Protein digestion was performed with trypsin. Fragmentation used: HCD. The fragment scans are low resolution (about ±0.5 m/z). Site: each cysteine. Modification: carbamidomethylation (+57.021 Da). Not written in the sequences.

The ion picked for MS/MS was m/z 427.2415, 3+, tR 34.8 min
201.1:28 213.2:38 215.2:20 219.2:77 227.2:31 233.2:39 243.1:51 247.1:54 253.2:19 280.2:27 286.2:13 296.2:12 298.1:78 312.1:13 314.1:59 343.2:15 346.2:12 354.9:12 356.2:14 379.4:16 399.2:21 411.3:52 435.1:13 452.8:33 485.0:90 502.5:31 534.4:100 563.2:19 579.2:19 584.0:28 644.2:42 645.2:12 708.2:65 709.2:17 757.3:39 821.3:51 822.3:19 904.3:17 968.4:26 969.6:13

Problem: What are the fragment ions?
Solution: y4 579.2; y5 +E 708.2; y5^2+ 354.9; y6 +I 821.3; y6^2+ 411.3; y7 +F 968.4; y7^2+ 485.0; y8^2+ +V 534.4; y9^2+ +V 584.0; b2 +IV 213.2; b3 +V 312.1; y5 M+1 709.2; y6 M+1 822.3; y7 M+1 969.6

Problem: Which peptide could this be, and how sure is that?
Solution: {"IVVFIEEM[Oxidation]RK": "firm, 99%"}

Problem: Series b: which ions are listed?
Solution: b2 and b3.

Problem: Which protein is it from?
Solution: 2-hydroxymuconate tautomerase (ywhB, P70994), residues 39 to 48.

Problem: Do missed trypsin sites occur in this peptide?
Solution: 1 left uncut: after R9.

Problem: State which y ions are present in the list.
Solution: y4, y5, y6, y7, y8 and y9.